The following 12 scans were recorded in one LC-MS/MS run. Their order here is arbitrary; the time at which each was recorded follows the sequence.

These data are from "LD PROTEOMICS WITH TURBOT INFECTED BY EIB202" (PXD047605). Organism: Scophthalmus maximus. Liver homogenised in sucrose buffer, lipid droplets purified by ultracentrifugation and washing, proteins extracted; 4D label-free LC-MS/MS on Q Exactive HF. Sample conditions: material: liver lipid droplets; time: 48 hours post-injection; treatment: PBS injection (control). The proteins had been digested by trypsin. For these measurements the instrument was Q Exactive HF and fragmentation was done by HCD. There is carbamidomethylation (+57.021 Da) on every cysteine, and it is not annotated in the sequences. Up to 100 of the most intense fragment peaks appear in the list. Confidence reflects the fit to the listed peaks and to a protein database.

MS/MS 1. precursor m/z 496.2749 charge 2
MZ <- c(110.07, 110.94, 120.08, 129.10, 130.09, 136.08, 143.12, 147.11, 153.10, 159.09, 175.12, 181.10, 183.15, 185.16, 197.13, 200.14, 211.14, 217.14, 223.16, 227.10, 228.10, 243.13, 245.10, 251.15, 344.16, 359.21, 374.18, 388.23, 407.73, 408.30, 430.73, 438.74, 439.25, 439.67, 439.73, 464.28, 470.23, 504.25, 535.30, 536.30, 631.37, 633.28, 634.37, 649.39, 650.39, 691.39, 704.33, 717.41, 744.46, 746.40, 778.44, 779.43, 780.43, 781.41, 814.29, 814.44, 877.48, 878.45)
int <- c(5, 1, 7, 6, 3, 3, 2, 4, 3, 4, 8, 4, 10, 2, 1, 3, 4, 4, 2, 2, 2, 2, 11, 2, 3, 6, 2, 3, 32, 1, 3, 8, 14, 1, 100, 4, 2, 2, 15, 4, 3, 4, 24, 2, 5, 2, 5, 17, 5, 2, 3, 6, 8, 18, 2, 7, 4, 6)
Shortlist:
1) LPM[Oxidation]VFNVR (0.99)
Fragment matches: imm(F) at 120.08 | y1 at 175.12 | a2 at 183.15 | b2 at 211.14 | int. PM[Oxidation] at 245.10 | int. PM[Oxidation]V at 344.16 | y3 at 388.23 | y7-CH4SO^2 at 407.73 | y7^2 at 439.73 | p-CH4SO^2 at 464.28 | y4 at 535.30 | y5 at 634.37 | y6-CH4SO at 717.41 | y6 at 781.41 | y7 at 878.45
Retention time: 38.8 min

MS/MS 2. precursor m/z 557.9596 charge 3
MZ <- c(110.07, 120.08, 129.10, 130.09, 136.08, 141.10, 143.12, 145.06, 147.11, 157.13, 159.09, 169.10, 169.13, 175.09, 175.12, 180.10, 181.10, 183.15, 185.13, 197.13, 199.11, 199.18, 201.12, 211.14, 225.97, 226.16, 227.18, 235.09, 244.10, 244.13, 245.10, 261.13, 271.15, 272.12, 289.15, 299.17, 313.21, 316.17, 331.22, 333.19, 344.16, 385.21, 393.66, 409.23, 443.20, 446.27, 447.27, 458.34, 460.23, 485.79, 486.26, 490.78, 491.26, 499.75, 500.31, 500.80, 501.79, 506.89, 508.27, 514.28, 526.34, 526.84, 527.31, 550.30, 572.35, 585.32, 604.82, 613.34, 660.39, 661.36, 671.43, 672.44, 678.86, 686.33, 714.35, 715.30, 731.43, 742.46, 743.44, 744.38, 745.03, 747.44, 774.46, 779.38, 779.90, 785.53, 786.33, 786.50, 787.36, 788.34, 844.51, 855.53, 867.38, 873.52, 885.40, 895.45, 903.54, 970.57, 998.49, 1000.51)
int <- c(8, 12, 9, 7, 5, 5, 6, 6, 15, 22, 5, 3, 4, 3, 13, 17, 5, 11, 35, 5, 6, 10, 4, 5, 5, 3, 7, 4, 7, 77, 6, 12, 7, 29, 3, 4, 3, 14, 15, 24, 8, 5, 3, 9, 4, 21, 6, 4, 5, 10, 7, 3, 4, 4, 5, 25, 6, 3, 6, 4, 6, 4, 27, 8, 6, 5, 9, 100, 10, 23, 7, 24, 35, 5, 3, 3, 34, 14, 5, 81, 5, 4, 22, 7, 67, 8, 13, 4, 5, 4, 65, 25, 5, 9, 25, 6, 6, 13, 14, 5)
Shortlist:
1) IAMMPLLQAEQDRR (0.99)
Fragment matches: a2 at 157.13 | y1 at 175.12 | b2 at 185.13 | y2-H2O at 313.21 | b3 at 316.17 | y2 at 331.22 | y8^2 at 508.27 | y10-NH3^2 at 604.82 | y10^2 at 613.34 | y11^2 at 678.86 | y12^2 at 744.38 | y13^2 at 779.90
Retention time: 45.7 min

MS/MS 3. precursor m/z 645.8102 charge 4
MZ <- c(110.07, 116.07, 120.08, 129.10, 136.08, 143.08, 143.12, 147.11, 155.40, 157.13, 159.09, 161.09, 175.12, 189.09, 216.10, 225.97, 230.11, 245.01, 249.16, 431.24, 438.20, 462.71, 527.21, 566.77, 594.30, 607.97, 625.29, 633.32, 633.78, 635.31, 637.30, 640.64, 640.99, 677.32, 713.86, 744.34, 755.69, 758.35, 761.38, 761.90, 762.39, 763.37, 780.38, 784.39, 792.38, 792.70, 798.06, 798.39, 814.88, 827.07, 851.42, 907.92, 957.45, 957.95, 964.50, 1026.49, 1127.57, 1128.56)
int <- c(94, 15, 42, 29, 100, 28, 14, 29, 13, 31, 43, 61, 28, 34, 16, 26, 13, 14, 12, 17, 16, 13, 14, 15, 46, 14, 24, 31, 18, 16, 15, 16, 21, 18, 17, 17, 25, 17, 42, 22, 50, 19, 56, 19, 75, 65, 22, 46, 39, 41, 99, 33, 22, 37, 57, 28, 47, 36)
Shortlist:
1) TSQNVHVWSNYHYLAWYQQR (0.99)
Fragment matches: imm(H) at 110.07 | imm(Y) at 136.08 | imm(W) at 159.09 | a2 at 161.09 | y1 at 175.12 | b2 at 189.09 | int. SQ at 216.10 | y3 at 431.24 | y4 at 594.30 | y5 at 780.38 | y12^2 at 814.88 | y19^3 at 827.07 | y6 at 851.42 | y13^2 at 907.92 | y14^2 at 957.45 | y14^2+i at 957.95 | y7 at 964.50 | y8 at 1127.57
Retention time: 41.3 min

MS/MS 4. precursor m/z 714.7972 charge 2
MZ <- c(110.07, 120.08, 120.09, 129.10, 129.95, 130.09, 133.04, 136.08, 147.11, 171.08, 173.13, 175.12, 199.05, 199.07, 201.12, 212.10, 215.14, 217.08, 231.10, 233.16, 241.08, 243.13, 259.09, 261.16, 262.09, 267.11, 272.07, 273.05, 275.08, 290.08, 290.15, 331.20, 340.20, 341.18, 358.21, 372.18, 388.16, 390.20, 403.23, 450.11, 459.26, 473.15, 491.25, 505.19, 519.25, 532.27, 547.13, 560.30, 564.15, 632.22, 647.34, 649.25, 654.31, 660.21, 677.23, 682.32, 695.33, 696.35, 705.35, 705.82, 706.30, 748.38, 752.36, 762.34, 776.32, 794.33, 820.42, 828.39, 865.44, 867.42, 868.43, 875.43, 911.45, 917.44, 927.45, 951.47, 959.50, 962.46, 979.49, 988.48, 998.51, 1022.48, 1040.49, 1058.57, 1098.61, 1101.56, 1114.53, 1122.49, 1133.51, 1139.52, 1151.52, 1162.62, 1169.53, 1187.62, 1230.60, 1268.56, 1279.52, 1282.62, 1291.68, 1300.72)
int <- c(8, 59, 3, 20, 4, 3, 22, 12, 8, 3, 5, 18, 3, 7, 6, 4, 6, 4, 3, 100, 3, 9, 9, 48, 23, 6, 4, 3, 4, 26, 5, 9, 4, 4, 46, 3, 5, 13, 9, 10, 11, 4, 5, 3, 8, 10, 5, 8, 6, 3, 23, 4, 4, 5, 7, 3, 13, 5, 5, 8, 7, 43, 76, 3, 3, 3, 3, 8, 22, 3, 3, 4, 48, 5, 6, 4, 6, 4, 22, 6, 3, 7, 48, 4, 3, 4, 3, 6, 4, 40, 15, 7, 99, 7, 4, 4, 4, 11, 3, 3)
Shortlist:
1) CECNLGYELDR (0.99)
Fragment matches: a1 at 133.04 | imm(Y) at 136.08 | y1 at 175.12 | a2 at 262.09 | b2-H2O at 272.07 | b2 at 290.08 | y2 at 290.15 | y3 at 403.23 | b3 at 450.11 | y4 at 532.27 | b4-NH3 at 547.13 | b4 at 564.15 | a5 at 649.25 | b5-NH3 at 660.21 | b5 at 677.23 | y5 at 695.33 | y6 at 752.36 | y7 at 865.44 | y8-NH3 at 962.46 | y8 at 979.49 | y9-NH3 at 1122.49 | y9 at 1139.52 | y10 at 1268.56
Apparently also in the isolation window: FLEEYTSTTPNK/2 at m/z 715.34, with y1 at 147.11 | b2 at 261.16 | y3 at 358.21 | b3 at 390.20 | y4 at 459.26 | b4 at 519.25 | y5 at 560.30 | y6 at 647.34 | y7 at 748.38 | y8 at 911.45 | y9 at 1040.49 | b10 at 1169.53 | y11 at 1282.62
Retention time: 23.6 min

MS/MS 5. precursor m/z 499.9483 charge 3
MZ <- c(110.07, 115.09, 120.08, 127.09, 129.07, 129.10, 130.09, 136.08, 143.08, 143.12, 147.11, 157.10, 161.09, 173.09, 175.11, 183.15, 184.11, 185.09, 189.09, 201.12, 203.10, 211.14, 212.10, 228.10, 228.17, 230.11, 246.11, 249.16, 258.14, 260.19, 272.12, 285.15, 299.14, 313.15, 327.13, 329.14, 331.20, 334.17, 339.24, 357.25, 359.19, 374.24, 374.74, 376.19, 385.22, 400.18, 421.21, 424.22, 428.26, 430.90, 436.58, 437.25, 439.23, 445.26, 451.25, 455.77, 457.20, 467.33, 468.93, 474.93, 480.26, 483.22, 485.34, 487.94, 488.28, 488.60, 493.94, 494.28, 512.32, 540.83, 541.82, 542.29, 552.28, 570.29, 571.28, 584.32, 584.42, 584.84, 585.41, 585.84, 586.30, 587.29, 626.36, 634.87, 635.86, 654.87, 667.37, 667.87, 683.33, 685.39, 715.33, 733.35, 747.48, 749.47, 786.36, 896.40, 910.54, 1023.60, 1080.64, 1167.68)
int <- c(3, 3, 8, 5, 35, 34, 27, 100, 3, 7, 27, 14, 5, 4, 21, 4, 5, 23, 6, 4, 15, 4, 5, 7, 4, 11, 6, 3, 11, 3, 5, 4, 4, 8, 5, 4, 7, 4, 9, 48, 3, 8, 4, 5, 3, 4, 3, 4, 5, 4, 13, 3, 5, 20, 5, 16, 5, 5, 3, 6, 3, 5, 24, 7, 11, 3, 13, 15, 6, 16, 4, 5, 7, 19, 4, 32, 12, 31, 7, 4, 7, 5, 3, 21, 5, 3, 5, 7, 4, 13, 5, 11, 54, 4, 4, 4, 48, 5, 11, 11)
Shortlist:
1) GATTSGLYYVKPLK (0.99)
Fragment matches: b2 at 129.07 | y1-H2O at 129.10 | y1-NH3 at 130.09 | imm(Y) at 136.08 | y1 at 147.11 | int. TS-CO at 161.09 | int. AT at 173.09 | int. TT-CO at 175.11 | int. PL-CO at 183.15 | int. TT-H2O at 185.09 | int. TS at 189.09 | int. TT at 203.10 | int. PL at 211.14 | b3-H2O at 212.10 | int. TSG-H2O at 228.10 | int. VK at 228.17 | b3 at 230.11 | int. TSG at 246.11 | int. SGL at 258.14 | y2 at 260.19 | int. YY-CO at 299.14 | b4-H2O at 313.15 | int. YY at 327.13 | y3-H2O at 339.24 | y3 at 357.25 | int. TSGL at 359.19 | y6^2 at 374.24 | b5-H2O at 400.18 | int. SGLY at 421.21 | y7^2 at 455.77 | y4 at 485.34 | p-H2O^3 at 493.94 | p-NH3^3 at 494.28 | y8^2 at 512.32 | y9^2 at 540.83 | b7-H2O at 570.29 | y5 at 584.42 | y11-NH3^2 at 626.36 | y11^2 at 634.87 | b13-H2O^2 at 667.37 | b13-H2O^2+i at 667.87 | y12^2 at 685.39 | b8-H2O at 733.35 | y6 at 747.48 | y7 at 910.54 | y9 at 1080.64 | y10 at 1167.68
Retention time: 27.0 min

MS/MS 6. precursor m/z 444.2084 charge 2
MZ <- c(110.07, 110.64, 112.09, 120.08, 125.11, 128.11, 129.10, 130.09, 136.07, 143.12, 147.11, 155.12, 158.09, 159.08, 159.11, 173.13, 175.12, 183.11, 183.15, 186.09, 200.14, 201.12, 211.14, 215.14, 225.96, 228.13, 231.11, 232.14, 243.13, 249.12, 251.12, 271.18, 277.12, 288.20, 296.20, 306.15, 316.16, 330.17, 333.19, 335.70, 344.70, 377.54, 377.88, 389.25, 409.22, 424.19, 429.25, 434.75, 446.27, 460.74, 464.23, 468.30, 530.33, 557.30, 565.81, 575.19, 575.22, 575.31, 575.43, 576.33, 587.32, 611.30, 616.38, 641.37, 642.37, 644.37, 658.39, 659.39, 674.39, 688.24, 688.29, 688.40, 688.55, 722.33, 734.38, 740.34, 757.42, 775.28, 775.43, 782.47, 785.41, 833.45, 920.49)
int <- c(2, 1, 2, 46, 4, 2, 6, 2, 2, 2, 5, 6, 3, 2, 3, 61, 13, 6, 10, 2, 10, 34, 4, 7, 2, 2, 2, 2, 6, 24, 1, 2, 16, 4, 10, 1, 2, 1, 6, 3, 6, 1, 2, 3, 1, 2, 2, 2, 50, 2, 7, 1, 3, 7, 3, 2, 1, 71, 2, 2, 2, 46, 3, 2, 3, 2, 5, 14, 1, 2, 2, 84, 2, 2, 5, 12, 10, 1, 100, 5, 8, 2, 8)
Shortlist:
1) FEFMTGR (0.99)
Fragment matches: imm(R-NH3) at 112.09 | imm(F) at 120.08 | y1-NH3 at 158.09 | y1 at 175.12 | y2 at 232.14 | a2 at 249.12 | b2 at 277.12 | y5^2 at 306.15 | y3-NH3 at 316.16 | y3 at 333.19 | b3 at 424.19 | y4 at 464.23 | y5 at 611.30 | y6-H2O at 722.33 | y6 at 740.34
Retention time: 29.8 min

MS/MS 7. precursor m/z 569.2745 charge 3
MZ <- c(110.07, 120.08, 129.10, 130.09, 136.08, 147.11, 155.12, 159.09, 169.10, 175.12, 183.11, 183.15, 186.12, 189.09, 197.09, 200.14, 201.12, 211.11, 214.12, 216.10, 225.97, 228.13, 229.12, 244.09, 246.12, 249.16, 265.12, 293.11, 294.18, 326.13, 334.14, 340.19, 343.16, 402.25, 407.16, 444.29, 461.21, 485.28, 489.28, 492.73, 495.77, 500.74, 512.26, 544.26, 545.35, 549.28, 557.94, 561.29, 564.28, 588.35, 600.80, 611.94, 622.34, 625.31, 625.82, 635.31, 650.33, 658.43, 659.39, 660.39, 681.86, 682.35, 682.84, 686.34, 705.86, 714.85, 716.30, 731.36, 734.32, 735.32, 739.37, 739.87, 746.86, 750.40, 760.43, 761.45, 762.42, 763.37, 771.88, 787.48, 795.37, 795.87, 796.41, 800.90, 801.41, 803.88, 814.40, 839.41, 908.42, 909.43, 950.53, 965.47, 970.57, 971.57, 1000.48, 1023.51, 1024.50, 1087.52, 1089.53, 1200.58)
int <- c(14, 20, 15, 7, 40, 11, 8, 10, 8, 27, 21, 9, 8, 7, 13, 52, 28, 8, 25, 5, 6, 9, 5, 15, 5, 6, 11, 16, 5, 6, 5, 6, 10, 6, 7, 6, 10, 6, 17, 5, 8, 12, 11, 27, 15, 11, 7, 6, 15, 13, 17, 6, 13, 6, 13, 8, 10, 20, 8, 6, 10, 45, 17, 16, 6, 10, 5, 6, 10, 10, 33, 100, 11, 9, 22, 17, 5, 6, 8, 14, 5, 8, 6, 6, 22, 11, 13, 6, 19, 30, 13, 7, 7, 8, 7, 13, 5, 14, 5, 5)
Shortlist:
1) VNEYLSWQHM[Oxidation]NLR (0.99)
Fragment matches: imm(H) at 110.07 | imm(Y) at 136.08 | imm(W) at 159.09 | y1 at 175.12 | a2 at 186.12 | b2-NH3 at 197.09 | b2 at 214.12 | b3-NH3 at 326.13 | b3 at 343.16 | y3 at 402.25 | int. NEY at 407.16 | y4-CH4SO at 485.28 | y7^2 at 500.74 | y8-CH4SO^2 at 512.26 | y8^2 at 544.26 | y4 at 549.28 | y9^2 at 600.80 | y5-CH4SO at 622.34 | y5 at 686.34 | y11-CH4SO^2 at 714.85 | y11^2 at 746.86 | y6-CH4SO at 750.40 | y12-CH4SO^2 at 771.88 | y12-NH3^2 at 795.37 | y12-NH3^2+i at 795.87 | y12^2 at 803.88 | y6 at 814.40 | y7 at 1000.48 | y8-CH4SO at 1023.51 | y8 at 1087.52 | y9 at 1200.58
Retention time: 28.5 min

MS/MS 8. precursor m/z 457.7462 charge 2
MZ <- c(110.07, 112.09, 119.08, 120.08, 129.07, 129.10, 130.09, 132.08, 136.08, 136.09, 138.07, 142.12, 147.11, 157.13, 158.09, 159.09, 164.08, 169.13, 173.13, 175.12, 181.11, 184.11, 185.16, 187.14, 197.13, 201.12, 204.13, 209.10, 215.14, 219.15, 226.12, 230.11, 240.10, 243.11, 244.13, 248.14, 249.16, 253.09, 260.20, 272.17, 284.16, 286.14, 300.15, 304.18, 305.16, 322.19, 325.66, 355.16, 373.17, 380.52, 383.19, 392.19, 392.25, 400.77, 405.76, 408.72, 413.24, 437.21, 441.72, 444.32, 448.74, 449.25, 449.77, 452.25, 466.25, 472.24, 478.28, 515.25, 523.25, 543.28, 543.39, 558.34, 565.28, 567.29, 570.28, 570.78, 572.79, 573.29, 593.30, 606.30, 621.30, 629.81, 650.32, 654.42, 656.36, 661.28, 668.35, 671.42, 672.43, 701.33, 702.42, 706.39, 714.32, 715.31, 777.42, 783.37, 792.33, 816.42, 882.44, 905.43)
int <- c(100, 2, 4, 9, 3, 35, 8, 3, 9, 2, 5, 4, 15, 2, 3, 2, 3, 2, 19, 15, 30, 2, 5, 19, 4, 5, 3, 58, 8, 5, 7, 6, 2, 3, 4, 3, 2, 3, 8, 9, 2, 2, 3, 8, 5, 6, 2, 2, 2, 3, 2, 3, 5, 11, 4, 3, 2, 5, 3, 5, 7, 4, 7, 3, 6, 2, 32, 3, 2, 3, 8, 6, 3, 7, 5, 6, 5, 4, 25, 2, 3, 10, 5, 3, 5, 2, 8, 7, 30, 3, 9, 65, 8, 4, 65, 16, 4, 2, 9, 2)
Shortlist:
1) HAIDGVFR (0.99)
Fragment matches: imm(H) at 110.07 | imm(R-NH3) at 112.09 | imm(F) at 120.08 | y1-NH3 at 158.09 | y1 at 175.12 | a2 at 181.11 | b2 at 209.10 | int. IDG at 286.14 | int. AID at 300.15 | b3-H2O at 304.18 | y2-NH3 at 305.16 | b3 at 322.19 | b4 at 437.21 | p-H2O^2 at 448.74 | y4 at 478.28 | b6 at 593.30 | y6 at 706.39 | y7 at 777.42
Apparently also in the isolation window: LTQFVDTTGHPR/3 at m/z 457.91, with b2 at 215.14 | y2 at 272.17 | y4 at 466.25 | y6 at 668.35 | y7 at 783.37 | y8 at 882.44
Retention time: 14.3 min

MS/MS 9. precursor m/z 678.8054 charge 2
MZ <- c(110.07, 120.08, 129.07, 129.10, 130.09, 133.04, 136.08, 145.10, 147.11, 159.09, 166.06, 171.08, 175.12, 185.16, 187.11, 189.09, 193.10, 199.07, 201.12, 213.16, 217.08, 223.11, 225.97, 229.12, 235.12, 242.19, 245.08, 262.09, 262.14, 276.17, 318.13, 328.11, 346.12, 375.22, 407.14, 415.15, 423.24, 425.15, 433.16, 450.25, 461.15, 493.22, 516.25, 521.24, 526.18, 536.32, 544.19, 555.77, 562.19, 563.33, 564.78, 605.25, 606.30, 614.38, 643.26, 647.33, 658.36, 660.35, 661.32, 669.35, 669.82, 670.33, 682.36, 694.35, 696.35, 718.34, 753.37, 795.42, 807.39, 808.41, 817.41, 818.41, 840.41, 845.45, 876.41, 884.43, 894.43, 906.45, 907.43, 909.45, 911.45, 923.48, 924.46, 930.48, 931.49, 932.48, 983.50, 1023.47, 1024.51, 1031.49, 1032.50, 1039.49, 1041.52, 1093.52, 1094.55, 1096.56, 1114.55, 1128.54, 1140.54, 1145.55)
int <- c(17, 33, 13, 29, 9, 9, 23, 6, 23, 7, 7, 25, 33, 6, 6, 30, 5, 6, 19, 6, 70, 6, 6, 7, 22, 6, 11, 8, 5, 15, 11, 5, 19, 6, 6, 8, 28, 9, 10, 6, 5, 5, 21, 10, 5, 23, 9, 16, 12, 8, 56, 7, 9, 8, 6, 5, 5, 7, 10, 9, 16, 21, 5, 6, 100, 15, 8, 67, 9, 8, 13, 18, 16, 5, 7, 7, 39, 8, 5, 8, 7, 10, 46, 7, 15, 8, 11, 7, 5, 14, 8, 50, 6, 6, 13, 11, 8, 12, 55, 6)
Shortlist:
1) TDTDEVCLFTR (0.90)
Fragment matches: imm(F) at 120.08 | imm(C(cam)) at 133.04 | y1 at 175.12 | a2 at 189.09 | b2-H2O at 199.07 | b2 at 217.08 | int. DE at 245.08 | y2 at 276.17 | b3 at 318.13 | int. TDE-H2O at 328.11 | int. TDE at 346.12 | b4-H2O at 415.15 | y3 at 423.24 | b4 at 433.16 | int. DTDE at 461.15 | y4 at 536.32 | b5-H2O at 544.19 | b6-H2O at 643.26 | y5 at 696.35 | y6 at 795.42 | y7-H2O at 906.45 | y7-NH3 at 907.43 | y7 at 924.46 | y8 at 1039.49 | y9 at 1140.54
Apparently also in the isolation window: DLPHSLEDFQR/2 at m/z 678.83, with b2 at 229.12 | y3 at 450.25 | y7 at 894.43 | y8 at 1031.49 | y9 at 1128.54
Retention time: 35.5 min

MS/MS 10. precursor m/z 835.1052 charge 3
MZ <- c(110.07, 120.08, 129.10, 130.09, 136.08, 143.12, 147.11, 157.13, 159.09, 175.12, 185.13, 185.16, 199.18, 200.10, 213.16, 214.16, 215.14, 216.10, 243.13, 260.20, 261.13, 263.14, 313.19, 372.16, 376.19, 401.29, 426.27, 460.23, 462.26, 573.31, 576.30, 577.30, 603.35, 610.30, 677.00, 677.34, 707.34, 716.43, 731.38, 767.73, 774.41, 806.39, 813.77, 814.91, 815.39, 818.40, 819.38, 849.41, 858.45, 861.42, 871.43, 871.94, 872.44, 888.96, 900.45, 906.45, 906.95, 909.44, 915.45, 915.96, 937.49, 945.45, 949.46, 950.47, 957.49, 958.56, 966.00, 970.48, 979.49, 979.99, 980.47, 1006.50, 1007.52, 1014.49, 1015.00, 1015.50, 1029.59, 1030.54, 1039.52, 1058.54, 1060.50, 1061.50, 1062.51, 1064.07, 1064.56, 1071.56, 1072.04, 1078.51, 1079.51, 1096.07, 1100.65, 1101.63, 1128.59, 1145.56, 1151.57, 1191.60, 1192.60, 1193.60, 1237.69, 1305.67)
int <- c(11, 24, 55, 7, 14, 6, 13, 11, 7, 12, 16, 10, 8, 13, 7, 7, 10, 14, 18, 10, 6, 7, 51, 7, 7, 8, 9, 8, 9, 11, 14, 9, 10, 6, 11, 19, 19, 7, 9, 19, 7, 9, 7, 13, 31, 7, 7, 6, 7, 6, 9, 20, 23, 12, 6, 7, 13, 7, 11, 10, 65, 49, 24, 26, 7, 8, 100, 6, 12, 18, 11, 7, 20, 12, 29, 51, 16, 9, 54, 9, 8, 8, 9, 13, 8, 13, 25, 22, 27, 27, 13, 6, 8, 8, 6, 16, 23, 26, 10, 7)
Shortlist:
1) IAQIM[Oxidation]GPPDQAQHAAEIISDLLR (0.99)
Fragment matches: imm(H) at 110.07 | a2 at 157.13 | y1 at 175.12 | b2 at 185.13 | b3 at 313.19 | y3 at 401.29 | b4 at 426.27 | int. AQIM[Oxidation] at 460.23 | b5 at 573.31 | y5 at 603.35 | y6 at 716.43 | y14-NH3^2 at 774.41 | p-CH4SO^3 at 813.77 | y16^2 at 888.96 | y17^2 at 937.49 | y18-NH3^2 at 957.49 | y8 at 958.56 | y18^2 at 966.00 | y19-CH4SO^2 at 1007.52 | y9 at 1029.59 | y19^2 at 1039.52 | y20-CH4SO^2 at 1064.07 | y20^2 at 1096.07 | y10 at 1100.65 | y21-NH3^2 at 1151.57 | y11 at 1237.69
Retention time: 75.8 min

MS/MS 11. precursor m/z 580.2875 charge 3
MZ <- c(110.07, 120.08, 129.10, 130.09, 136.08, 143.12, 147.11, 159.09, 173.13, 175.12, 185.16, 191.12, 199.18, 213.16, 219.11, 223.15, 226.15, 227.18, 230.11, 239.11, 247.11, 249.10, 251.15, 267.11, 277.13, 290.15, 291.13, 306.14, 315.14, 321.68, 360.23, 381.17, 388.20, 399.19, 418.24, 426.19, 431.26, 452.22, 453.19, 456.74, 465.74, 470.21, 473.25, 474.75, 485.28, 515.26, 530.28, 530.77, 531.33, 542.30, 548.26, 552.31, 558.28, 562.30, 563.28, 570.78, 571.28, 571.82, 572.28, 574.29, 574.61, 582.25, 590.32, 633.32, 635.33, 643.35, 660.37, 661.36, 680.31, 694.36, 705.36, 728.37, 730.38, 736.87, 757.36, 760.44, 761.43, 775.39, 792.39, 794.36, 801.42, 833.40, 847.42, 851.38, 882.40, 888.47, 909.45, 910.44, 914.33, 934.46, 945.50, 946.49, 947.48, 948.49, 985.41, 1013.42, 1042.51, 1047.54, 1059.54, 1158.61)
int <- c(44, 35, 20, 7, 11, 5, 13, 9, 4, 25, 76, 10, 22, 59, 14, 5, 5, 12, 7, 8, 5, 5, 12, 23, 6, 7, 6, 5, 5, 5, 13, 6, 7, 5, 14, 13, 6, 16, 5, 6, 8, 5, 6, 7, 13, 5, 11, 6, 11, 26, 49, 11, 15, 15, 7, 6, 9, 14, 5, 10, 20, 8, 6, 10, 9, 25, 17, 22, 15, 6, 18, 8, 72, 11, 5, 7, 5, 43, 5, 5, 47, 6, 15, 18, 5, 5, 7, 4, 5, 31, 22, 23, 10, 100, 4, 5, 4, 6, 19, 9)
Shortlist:
1) HEWQVNGLDELKDR (0.99)
Fragment matches: imm(H) at 110.07 | imm(W) at 159.09 | y1 at 175.12 | a2 at 239.11 | b2-H2O at 249.10 | b2 at 267.11 | y2 at 290.15 | b4^2 at 291.13 | y5-H2O^2 at 321.68 | y6^2 at 388.20 | y3 at 418.24 | b7^2 at 426.19 | b3 at 453.19 | y8^2 at 473.25 | y9^2 at 530.28 | y4 at 531.33 | p-H2O^3 at 574.29 | p-NH3^3 at 574.61 | y11-NH3^2 at 635.33 | y5-NH3 at 643.35 | y5 at 660.37 | b5 at 680.31 | y12-NH3^2 at 728.37 | y12^2 at 736.87 | y6 at 775.39 | y13-H2O^2 at 792.39 | b6 at 794.36 | b7 at 851.38 | y7 at 888.47 | y8 at 945.50 | y9-NH3 at 1042.51 | y9 at 1059.54 | y10 at 1158.61
Retention time: 27.4 min

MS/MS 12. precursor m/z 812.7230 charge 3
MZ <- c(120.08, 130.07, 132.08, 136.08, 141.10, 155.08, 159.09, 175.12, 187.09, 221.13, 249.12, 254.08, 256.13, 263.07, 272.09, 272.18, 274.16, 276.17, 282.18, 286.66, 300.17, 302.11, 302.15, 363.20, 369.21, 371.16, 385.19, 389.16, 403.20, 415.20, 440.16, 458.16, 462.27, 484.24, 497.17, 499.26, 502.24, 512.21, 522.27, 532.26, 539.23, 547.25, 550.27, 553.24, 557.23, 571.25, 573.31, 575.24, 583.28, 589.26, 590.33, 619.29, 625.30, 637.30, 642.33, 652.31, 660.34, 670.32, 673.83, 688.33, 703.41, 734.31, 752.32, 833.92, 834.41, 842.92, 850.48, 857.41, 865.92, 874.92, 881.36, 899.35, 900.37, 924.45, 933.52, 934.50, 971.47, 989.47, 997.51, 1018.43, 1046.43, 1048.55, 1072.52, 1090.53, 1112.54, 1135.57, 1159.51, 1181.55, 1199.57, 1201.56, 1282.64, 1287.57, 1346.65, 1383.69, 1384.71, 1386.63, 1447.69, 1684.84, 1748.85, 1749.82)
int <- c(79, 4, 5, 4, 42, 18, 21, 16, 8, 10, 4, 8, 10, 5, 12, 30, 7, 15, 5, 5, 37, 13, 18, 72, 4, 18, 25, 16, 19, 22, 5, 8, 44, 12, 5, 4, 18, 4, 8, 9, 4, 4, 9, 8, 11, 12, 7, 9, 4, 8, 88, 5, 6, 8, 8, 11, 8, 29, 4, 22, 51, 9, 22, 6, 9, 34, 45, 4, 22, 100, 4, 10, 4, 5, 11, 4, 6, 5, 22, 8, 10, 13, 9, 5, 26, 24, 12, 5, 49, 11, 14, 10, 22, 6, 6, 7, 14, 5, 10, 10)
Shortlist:
1) IWDSSVPGFTFSDM[Oxidation]FIQVSTR (0.99)
Fragment matches: imm(F) at 120.08 | int. PG at 155.08 | imm(W) at 159.09 | y1 at 175.12 | int. FT-CO at 221.13 | int. FT at 249.12 | int. DM[Oxidation] at 263.07 | a2 at 272.18 | y2 at 276.17 | y5-H2O^2 at 286.66 | b2 at 300.17 | int. WD at 302.11 | int. PGF at 302.15 | y3 at 363.20 | int. PGFT at 403.20 | b3 at 415.20 | y4 at 462.27 | int. FSDM[Oxidation] at 497.17 | y8^2 at 499.26 | int. PGFTF at 550.27 | b5-H2O at 571.25 | b5 at 589.26 | y5 at 590.33 | int. PGFTFS at 637.30 | a6 at 660.34 | b6-H2O at 670.32 | y11^2 at 673.83 | b6 at 688.33 | y6 at 703.41 | y15-CH4SO^2 at 842.92 | y7 at 850.48 | y15-H2O^2 at 865.92 | y15^2 at 874.92 | y16^2 at 924.45 | y8-CH4SO at 933.52 | b9-H2O at 971.47 | b9 at 989.47 | y8 at 997.51 | b10 at 1090.53 | y9 at 1112.54 | y10-CH4SO at 1135.57 | y10-H2O at 1181.55 | y10 at 1199.57 | y11-CH4SO at 1282.64 | y11 at 1346.65 | y12-CH4SO at 1383.69 | y12 at 1447.69 | y15-CH4SO at 1684.84
Retention time: 77.7 min